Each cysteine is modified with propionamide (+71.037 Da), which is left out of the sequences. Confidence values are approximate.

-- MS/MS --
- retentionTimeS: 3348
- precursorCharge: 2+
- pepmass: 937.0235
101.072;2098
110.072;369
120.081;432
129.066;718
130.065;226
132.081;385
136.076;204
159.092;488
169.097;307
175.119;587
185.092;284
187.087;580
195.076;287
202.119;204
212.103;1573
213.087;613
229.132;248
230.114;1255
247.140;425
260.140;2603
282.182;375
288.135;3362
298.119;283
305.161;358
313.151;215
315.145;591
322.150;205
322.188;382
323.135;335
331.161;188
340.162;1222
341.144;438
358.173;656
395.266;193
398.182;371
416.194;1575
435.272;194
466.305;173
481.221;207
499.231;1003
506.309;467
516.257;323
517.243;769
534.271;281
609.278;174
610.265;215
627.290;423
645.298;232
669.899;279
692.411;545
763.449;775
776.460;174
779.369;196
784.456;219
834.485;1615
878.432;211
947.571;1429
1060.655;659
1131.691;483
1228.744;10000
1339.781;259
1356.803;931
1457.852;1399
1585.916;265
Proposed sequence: TWQTQPALLAASVAIFR
Probability correct: 99%
PTMs: none
Chemical formula: C87H137N23O23
Mass error: +3.6 ppm
Backbone bonds with an ion: 14 of 16
Residues whose order the peaks leave open: T1-W2, S12-V13
Fragment ions:
m/z 101.072: immonium Q
m/z 120.081: immonium F
m/z 159.092: immonium W
m/z 169.097: internal PA
m/z 175.119: y1
m/z 202.119: internal QT-28
m/z 212.103: internal QT-18
m/z 230.114: internal QT
m/z 260.140: a2
m/z 282.182: internal PAL
m/z 288.135: b2
m/z 305.161: y2-17
m/z 315.145: internal WQ
m/z 322.188: y2
m/z 340.162: internal QTQ-18
m/z 358.173: internal QTQ
m/z 395.266: internal PALL
m/z 398.182: b3-18
m/z 416.194: b3
m/z 435.272: y3
m/z 466.305: internal PALLA
m/z 499.231: b4-18
m/z 506.309: y4
m/z 517.243: b4
m/z 627.290: b5-18
m/z 645.298: b5
m/z 669.899: y13-18^2+
m/z 692.411: y6
m/z 763.449: y7
m/z 784.456: y15-18^2+
m/z 834.485: y8
m/z 947.571: y9
m/z 1060.655: y10
m/z 1131.691: y11
m/z 1228.744: y12
m/z 1339.781: y13-17
m/z 1356.803: y13
m/z 1457.852: y14
m/z 1585.916: y15

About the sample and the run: Proteins were cut into peptides with trypsin. Data were collected on Q Exactive.